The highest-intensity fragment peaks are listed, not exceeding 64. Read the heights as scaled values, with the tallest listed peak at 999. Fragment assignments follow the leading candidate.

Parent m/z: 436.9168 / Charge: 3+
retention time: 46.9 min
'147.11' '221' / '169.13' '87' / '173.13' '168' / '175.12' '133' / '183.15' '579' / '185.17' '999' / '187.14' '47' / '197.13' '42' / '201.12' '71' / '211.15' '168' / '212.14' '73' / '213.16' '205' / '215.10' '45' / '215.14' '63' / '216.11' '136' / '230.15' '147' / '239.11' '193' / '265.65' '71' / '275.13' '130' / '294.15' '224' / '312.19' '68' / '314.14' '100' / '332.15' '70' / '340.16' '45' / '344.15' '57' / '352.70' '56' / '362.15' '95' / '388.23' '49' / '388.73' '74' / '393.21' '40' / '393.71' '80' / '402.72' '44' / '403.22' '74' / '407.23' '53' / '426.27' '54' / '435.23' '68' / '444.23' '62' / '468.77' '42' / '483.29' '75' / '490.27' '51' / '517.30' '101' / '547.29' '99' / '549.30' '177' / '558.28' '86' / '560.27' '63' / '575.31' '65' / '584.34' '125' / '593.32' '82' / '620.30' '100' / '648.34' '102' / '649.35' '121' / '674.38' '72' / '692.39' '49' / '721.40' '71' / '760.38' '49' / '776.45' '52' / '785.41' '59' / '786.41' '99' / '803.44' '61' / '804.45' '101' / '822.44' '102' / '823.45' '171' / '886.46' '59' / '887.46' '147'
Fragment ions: y1 147.11, y2 294.15, y3 393.21, y4 490.27, y5 547.29, y6 648.34, y7 785.41, y8 886.46, b2 213.16, y2-CH4SO 230.15, y4-CH4SO 426.27, y5-CH4SO 483.29, y6-CH4SO 584.34, y7-CH4SO 721.40, y8-CH4SO 822.44, a2 185.17, internal PIT 312.19, internal THT 340.16
Putative peptide: IVPITHTGPVM[+15.9949]K (99%)
Modifications: oxidation on M11; Theoretical neutral mass: 1307.7271 Da; Precursor error: +1.1 ppm; Backbone bonds with an ion: 9 of 11; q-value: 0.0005; Protein's organism: Bombyx mori; Order not fixed by the main ion series: I1-V2, P3-I4

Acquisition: Material from Bombyx mori was analysed. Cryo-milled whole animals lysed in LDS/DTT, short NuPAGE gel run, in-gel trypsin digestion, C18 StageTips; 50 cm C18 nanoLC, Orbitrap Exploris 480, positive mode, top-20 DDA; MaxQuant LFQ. For digestion, trypsin was used. Acquisition details: instrument Orbitrap Exploris 480, fragmentation HCD.